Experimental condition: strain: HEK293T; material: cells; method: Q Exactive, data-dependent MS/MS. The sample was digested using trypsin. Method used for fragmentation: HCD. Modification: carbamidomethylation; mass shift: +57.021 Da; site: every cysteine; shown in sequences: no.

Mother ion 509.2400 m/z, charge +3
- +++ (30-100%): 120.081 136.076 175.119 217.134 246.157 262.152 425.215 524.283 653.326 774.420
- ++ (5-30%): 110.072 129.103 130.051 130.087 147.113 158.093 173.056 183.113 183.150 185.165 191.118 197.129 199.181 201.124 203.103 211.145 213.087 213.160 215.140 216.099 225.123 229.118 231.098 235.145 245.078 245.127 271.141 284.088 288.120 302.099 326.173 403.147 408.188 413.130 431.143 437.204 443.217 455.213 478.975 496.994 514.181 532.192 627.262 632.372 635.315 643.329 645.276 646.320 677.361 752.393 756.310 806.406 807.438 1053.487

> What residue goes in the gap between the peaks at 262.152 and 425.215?
The gap comes to 163.063. The residue that fits is tyrosine (Y), residue mass 163.063.

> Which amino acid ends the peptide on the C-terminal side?
That is arginine (R).

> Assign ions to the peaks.
175.119 [y1 +R], 262.152 [y2 +S], 425.215 [y3 +Y], 524.283 [y4 +V], 653.326 [y5 +E], 752.393 [y6 +V], 1053.487 [y9 +GDE], 645.276 [b6], 158.093 [y1-17], 245.127 [y2-17], 408.188 [y3-17], 635.315 [y5-18], 225.123 [b2-18], 326.173 [b3-18], 455.213 [b4-18], 627.262 [b6-18], 756.310 [b7-18], 215.140 [a2], 173.056 [internal GD], 201.124 [internal EV-28], 203.103 [internal TE-28], 213.087 [internal TE-18], 229.118 [internal EV], 231.098 [internal TE], 245.078 [internal DE], 284.088 [internal EGD-18], 288.120 [internal TEG], 302.099 [internal EGD], 403.147 [internal TEGD], 431.143 [internal EGDE], 136.076 [Imm-Y]

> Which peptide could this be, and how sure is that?
- EITEGDEVEVYSR	near certain, 99%